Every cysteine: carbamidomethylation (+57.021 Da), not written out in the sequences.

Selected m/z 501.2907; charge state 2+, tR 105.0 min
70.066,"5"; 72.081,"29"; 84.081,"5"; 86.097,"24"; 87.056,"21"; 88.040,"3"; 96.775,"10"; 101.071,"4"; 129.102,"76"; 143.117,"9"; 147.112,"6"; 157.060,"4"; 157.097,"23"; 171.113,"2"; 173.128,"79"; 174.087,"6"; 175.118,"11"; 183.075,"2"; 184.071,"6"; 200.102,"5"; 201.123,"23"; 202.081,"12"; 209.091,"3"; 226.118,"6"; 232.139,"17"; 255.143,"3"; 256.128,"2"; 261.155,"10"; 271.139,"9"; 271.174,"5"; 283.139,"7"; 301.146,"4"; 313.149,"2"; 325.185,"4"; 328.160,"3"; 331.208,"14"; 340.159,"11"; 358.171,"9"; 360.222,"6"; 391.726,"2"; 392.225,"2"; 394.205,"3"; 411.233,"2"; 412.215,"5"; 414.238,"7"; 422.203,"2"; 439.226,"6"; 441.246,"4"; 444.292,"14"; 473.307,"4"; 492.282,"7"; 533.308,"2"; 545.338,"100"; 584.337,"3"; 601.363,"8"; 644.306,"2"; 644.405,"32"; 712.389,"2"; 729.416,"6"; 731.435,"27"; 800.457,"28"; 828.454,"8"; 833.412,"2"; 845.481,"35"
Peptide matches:
* GVNSVTLVGR (secure, 99%)
Monoisotopic mass: 1000.5665 Da
Error: +0.3 ppm
Matched intensity: 76%
Backbone bonds with an ion: 8 of 9
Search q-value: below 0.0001
Order not fixed by the main ion series: G1-V2
Explained peaks: V immonium 72.081 | L/I immonium 86.097 | N immonium 87.056 | a2 129.102 | b2 157.097 | int. VT-CO 173.128 | int. NS-CO 174.087 | y1 175.118 | int. NS-H2O 184.071 | int. VT 201.123 | int. NS 202.081 | y2 232.139 | b3 271.139 | y3 331.208 | b4-H2O 340.159 | b4 358.171 | y8-H2O++ 414.238 | b5-H2O 439.226 | y4 444.292 | precursor-H2O++ 492.282 | y5 545.338 | y6 644.405 | y7 731.435 | y8-NH3 828.454 | y8 845.481

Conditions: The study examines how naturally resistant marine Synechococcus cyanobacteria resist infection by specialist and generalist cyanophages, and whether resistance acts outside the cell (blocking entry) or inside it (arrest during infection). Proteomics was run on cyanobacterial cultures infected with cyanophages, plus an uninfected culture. Recorded for this sample: organism: Synechococcus; treatment: cyanophage infection. Digested with trypsin. Instrument: Q Exactive; fragmentation: HCD.